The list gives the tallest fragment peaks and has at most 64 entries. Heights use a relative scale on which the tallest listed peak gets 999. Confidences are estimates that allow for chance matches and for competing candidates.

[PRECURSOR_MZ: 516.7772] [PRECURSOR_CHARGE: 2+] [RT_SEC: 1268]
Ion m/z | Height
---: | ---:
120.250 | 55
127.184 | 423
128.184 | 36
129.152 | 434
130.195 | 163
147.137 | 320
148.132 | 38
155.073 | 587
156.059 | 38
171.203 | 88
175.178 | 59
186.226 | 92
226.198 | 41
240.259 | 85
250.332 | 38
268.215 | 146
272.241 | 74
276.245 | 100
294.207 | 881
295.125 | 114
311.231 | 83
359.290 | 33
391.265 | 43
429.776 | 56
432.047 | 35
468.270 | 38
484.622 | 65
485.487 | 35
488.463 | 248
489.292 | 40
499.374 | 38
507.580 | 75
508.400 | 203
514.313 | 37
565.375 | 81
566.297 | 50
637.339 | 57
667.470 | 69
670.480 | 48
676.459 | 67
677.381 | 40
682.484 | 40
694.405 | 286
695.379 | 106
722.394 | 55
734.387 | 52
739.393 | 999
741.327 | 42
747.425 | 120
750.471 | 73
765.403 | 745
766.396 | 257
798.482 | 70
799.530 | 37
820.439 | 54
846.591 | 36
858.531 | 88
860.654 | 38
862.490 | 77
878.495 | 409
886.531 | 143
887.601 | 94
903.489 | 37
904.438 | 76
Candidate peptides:
* GPLAERDFK 0.60
* none of these 0.40
Measured neutral mass: 1031.540 Da
Labelled peaks: 765.403 = y6

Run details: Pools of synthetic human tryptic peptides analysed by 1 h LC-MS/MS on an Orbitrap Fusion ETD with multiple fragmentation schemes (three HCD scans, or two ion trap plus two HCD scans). Fragmentation used: HCD. Origin: chemical peptide synthesis.